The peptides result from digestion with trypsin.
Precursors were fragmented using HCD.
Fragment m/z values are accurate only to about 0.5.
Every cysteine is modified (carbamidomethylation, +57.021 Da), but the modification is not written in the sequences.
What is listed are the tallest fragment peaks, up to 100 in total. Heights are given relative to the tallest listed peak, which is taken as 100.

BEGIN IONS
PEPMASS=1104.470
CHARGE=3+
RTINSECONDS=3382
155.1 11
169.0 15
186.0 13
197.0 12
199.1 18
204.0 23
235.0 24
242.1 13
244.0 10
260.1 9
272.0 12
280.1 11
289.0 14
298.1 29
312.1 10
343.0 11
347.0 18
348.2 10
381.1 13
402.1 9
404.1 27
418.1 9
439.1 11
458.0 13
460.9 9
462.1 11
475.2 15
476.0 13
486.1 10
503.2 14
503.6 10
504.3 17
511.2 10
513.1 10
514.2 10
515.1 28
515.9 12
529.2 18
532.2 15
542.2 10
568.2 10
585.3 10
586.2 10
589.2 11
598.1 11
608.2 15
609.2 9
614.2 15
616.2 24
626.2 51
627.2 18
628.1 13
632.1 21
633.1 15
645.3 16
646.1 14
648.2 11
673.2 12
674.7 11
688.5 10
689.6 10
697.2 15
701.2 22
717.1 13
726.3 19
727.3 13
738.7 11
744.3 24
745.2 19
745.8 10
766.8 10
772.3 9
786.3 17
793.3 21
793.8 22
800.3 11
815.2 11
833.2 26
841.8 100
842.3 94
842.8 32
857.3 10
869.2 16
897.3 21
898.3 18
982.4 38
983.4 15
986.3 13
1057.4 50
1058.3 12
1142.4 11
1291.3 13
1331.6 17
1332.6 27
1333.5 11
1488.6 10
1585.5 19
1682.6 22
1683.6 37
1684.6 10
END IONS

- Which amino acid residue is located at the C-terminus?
  G, that is, glycine.

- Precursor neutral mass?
  3310.388 Da [(m/z − 1.00728) × 3].

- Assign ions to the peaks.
  529.2 -> y6, 626.2 -> y7, 786.3 -> y8, 982.4 -> y10, 1142.4 -> y11, 1488.6 -> y14, 1585.5 -> y15, 793.3 -> y15 2+, 1682.6 -> y16, 841.8 -> y16 2+, 242.1 -> b2, 402.1 -> b3, 645.3 -> b5, 744.3 -> b6, 857.3 -> b7, 986.3 -> b8, 1332.6 -> b11, 511.2 -> y6-H2O, 608.2 -> y7-H2O, 513.1 -> b4-NH3, 726.3 -> b6-H2O, 983.4 -> y10 isotope, 1333.5 -> b11 isotope

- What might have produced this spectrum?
  IQCQDVLECADPVTPPGECCPVCPHTTGGG (99%)

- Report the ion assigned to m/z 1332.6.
  Ion b11 is the peak at m/z 1332.6: the first 11 residues (IQCQDVLECAD), charge 1+.